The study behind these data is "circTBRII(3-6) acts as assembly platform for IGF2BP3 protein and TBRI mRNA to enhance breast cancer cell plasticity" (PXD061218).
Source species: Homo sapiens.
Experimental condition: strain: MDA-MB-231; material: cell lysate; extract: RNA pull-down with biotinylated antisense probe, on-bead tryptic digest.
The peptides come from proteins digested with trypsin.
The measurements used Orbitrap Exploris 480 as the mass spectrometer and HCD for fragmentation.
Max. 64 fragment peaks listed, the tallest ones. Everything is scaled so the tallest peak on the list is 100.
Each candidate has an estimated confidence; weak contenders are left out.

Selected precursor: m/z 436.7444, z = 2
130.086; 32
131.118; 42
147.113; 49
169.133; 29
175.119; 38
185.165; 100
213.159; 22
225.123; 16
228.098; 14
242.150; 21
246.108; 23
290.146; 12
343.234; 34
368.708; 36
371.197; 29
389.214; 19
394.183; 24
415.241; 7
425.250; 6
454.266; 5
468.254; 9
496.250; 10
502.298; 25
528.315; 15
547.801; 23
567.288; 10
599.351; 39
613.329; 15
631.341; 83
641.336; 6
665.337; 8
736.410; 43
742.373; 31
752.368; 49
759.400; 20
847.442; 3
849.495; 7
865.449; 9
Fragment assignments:
175.119  y1 +R
290.146  y2 +D
389.214  y3 +V
502.298  y4 +L
631.341  y5 +E
759.400  y6 +Q
242.150  b2 +LQ
613.329  y5-18
742.373  y6-17
225.123  b2-17
Candidate peptides: {"LQELVDR": 0.99}
Modifications: none | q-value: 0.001 | Observed mass: 871.474 Da